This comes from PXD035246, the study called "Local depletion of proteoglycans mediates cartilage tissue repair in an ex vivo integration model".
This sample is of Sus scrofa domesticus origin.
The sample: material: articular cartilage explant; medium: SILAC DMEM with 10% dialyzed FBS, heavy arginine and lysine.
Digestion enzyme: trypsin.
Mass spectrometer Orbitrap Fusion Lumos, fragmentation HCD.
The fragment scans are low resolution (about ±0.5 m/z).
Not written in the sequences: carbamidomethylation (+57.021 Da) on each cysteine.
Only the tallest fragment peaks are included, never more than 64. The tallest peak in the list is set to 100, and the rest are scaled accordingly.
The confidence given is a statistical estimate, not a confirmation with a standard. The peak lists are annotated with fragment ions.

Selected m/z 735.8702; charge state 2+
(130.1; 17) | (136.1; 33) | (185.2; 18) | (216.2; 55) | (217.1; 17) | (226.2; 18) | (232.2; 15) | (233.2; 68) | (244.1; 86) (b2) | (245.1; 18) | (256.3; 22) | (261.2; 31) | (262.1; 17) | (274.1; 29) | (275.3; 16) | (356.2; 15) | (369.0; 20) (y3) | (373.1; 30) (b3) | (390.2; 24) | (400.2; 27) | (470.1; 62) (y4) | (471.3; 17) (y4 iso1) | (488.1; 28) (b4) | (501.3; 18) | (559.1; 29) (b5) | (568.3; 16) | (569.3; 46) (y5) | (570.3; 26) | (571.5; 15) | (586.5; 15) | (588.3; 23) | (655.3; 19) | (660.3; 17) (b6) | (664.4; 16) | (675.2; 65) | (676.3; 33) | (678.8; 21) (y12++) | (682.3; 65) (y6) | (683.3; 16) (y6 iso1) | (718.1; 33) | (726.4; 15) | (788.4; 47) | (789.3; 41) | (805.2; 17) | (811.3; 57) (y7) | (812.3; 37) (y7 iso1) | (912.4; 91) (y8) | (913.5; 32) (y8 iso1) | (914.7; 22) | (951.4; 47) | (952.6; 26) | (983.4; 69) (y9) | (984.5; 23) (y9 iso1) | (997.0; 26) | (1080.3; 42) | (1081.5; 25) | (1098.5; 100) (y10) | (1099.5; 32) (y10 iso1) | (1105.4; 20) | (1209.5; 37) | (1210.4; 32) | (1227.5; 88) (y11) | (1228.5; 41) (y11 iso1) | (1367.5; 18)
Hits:
- NEEDATELVTLAR[+10.0083] - high, 99%
Chemical formula: C54[13C]6H101N13[15N]4O25 | Theoretical neutral mass: 1469.7237 Da | Precursor mass error: +1.4 ppm | Source protein: Ubiquitin-like modifier-activating enzyme 1 (UBA1, A0A0B8RZ10) | Taxon: Sus scrofa | Neutral mass: 1469.726 Da